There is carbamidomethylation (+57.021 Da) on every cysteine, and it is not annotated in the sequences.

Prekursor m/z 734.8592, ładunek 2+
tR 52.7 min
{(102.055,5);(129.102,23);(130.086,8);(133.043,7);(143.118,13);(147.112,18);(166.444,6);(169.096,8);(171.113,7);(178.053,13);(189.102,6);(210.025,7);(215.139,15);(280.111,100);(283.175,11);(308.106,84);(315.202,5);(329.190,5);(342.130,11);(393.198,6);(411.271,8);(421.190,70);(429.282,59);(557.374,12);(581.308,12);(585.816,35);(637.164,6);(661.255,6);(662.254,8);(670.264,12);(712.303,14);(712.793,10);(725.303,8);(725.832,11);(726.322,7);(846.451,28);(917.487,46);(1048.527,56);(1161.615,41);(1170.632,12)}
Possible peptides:
#1 CFLMACEKPGKK, confident, 99%
Modified residues: only the fixed ones; Chemical formula: C63H105N17O17S3; Calculated monoisotopic mass: 1467.7036 Da; Error: +0.1 ppm; Intensity explained: 73%; Cleavages seen: 7 of 11; Observed mass: 1467.704 Da; Residues the ladder does not order: C1-F2, C6-E7, P9-K11
Fragment annotation: 147.112 -> y1, 429.282 -> y4, 557.374 -> y5, 846.451 -> y7, 917.487 -> y8, 1048.527 -> y9, 1161.615 -> y10, 581.308 -> y10²⁺, 308.106 -> b2, 421.190 -> b3, 129.102 -> y1-H2O, 130.086 -> y1-NH3, 315.202 -> y3-NH3, 411.271 -> y4-H2O, 133.043 -> a1, 280.111 -> a2, 393.198 -> a3, 283.175 -> KPG internal, 102.055 -> Imm-E

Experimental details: Species in the dataset: Homo sapiens and Mus musculus. The protein sample was treated with trypsin for digestion. The peptides were measured on Q Exactive.